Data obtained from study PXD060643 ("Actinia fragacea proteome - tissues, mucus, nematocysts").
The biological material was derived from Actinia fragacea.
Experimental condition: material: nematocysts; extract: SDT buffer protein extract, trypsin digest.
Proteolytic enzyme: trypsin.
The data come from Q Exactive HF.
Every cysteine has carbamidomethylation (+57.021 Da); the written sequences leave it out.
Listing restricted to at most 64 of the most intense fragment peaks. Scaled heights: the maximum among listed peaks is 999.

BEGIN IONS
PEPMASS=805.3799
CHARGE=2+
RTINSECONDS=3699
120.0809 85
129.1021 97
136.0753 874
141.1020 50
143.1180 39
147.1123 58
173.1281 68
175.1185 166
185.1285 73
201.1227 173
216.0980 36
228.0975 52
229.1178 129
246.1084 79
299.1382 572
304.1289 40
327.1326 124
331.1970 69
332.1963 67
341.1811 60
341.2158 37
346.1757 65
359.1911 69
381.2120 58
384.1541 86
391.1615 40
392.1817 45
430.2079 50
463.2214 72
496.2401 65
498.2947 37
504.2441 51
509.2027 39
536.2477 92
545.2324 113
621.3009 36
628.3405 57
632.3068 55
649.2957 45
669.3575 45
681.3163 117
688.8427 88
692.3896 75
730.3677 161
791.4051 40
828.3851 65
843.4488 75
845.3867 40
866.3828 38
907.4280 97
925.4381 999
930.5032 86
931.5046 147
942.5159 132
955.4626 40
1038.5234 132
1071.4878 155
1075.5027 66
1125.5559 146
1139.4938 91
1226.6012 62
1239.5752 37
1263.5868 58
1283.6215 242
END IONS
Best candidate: YYGTSLPFGQDSFK [high, 99%]
Theoretical neutral mass: 1608.7460 Da
Mass error: -0.5 ppm
Bond coverage: 10 of 13
From protein: Dipeptidyl peptidase 2-like (LOC116302681, A0A6P8ILP8)
Residues: 100-113
Observed mass: 1608.745 Da
Explained peaks:
ion	m/z
imm. F	120.0809
y1-H2O	129.1021
imm. Y	136.0753
y1	147.1123
int. SL-CO	173.1281
int. SL	201.1227
int. GTS-H2O	228.0975
int. GTS	246.1084
a2	299.1382
b2	327.1326
int. GTSL	359.1911
y3	381.2120
b3	384.1541
int. PFGQ	430.2079
y8 2+	463.2214
y4	496.2401
int. PFGQD	545.2324
y6	681.3163
y7	828.3851
y8-H2O	907.4280
y8	925.4381
y9	1038.5234
y10	1125.5559
y11	1226.6012
y12	1283.6215